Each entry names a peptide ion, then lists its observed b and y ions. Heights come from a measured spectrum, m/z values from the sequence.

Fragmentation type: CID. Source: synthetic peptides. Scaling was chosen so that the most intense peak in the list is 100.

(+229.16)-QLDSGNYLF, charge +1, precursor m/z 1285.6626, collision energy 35
471.313 / 5 "b2"; 586.340 / 34 "b3"; 673.372 / 6 "b4"; 730.393 / 5 "b5"; 844.436 / 27 "b6"; 928.441 / 1 "y8"
1007.500 / 63 "b7"; 1120.584 / 100 "b8"

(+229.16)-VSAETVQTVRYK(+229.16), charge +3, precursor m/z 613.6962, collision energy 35
329.239 / 15 "b1"; 376.276 / 19 "y1"; 397.758 / 6 "y4++"; 416.271 / 8 "b2"; 448.282 / 4 "y5++"; 487.308 / 8 "b3"
539.339 / 33 "y2"; 561.845 / 4 "y7++"; 616.350 / 17 "b4"; 650.875 / 23 "b10++"; 676.890 / 8 "y9++"; 695.440 / 4 "y3"
712.409 / 17 "y10++"; 717.398 / 23 "b5"; 732.406 / 6 "b11++"; 755.925 / 100 "y11++"; 794.509 / 2 "y4"; 816.466 / 19 "b6"
895.556 / 4 "y5"; 944.525 / 8 "b7"; 1023.615 / 6 "y6"; 1045.573 / 2 "b8"

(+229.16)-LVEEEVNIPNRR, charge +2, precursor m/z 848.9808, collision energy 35
331.220 / 3 "y2"; 343.254 / 18 "b1"; 442.323 / 20 "b2"; 499.281 / 5 "y8++"; 542.316 / 14 "y4"; 563.802 / 8 "y9++"
571.365 / 44 "b3"; 628.323 / 3 "y10++"; 655.400 / 9 "y5"; 677.857 / 9 "y11++"; 700.408 / 48 "b4"; 761.925 / 53 "b11++"
769.443 / 15 "y6"; 829.450 / 42 "b5"; 868.511 / 18 "y7"; 928.519 / 23 "b6"; 997.554 / 24 "y8"; 1042.562 / 53 "b7"
1126.596 / 32 "y9"; 1155.646 / 80 "b8"; 1252.699 / 2 "b9"; 1255.639 / 5 "y10"; 1354.707 / 6 "y11"; 1366.742 / 5 "b10"
1522.843 / 100 "b11"

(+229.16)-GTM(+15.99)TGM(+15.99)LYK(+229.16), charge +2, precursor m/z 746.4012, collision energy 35
287.192 / 11 "b1"; 376.276 / 100 "y1"; 388.239 / 20 "b2"; 535.275 / 20 "b3"; 539.339 / 76 "y2"; 552.785 / 4 "y7++"
603.309 / 4 "y8++"; 636.322 / 32 "b4"; 652.423 / 46 "y3"; 693.344 / 61 "b5"; 799.459 / 12 "y4"; 840.379 / 18 "b6"
856.480 / 36 "y5"; 953.463 / 34 "b7"; 957.528 / 39 "y6"; 1104.563 / 11 "y7"; 1116.527 / 50 "b8"; 1205.611 / 15 "y8"